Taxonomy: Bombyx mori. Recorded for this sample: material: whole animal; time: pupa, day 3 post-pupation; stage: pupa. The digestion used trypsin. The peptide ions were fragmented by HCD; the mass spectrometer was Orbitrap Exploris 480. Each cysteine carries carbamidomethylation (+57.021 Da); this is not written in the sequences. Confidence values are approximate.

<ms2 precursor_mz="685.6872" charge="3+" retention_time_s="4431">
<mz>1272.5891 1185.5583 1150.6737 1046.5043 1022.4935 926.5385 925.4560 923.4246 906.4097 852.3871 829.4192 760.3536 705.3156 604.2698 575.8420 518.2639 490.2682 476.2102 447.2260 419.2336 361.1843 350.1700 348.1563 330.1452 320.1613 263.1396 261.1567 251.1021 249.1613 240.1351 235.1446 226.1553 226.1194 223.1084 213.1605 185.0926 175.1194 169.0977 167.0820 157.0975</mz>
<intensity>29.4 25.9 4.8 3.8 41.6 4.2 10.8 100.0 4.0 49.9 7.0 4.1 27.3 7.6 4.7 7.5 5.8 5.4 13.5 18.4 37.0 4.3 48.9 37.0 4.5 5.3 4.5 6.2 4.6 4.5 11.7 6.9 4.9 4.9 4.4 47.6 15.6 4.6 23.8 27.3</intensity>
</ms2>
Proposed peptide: YGPAAWGSDPKPFHALVNK 0.60; or none of these 0.40
Precursor neutral mass: 2054.040 Da
Marked peaks:
261.16  y2
575.84  y10++
1150.67  y10